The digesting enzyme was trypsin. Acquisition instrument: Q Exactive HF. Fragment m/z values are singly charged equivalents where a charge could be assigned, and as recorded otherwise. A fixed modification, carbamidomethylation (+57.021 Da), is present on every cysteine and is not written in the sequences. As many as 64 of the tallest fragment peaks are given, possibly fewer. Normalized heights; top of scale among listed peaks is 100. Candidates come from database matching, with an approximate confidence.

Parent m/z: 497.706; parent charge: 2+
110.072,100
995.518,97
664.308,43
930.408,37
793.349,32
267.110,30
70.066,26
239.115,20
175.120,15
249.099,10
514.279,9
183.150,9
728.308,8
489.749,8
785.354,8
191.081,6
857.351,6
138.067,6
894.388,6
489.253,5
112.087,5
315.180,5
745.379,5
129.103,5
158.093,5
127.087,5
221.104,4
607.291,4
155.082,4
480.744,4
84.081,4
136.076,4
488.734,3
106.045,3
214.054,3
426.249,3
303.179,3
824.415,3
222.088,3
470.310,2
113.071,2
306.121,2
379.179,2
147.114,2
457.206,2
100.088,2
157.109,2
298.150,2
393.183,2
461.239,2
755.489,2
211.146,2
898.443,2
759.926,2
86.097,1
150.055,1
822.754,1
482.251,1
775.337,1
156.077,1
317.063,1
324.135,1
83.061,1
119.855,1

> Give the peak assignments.
y1 +R at 175.120, y3 +GM[+15.9949] at 379.179, y6 +GYE at 728.308, y7 +E at 857.351, b2 +HE at 267.110, b3 +G at 324.135, y1-H2O at 157.109, y1-NH3 at 158.093, y3-CH4SO at 315.180, y5-CH4SO at 607.291, y6-CH4SO at 664.308, y7-CH4SO at 793.349, b2-H2O at 249.099, b3-H2O at 306.121, a2 at 239.115, H immonium at 110.072, R-NH3 immonium at 112.087, Y immonium at 136.076

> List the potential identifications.
HEGYEGM[+15.9949]R
Certainty: 0.99